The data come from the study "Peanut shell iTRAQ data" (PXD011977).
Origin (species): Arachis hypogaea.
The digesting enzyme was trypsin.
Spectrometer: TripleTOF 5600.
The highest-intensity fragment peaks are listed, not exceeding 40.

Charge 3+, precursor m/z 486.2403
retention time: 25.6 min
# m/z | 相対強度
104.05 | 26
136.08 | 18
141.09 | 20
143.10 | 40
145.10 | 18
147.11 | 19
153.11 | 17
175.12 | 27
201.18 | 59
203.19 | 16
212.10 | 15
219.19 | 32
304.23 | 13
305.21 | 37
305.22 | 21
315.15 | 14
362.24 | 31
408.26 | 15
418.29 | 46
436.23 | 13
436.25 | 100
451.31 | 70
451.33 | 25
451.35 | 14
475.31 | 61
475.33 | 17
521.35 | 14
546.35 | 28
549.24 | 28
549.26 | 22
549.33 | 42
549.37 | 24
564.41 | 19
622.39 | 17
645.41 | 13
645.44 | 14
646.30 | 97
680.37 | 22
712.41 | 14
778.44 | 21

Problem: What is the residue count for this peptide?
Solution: 10 residues in total.

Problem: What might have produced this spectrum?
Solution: (+304.21)-MLMMPGGMER (confidence 99%)

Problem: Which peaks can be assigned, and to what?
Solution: M immonium at 104.05, y1+ at 175.12, tag ion at 305.21, a1+ at 408.26, b1+ at 436.25, a2+ at 521.35, y5+ at 549.24, b2+ at 549.33, y6+ at 646.30, b3+ at 680.37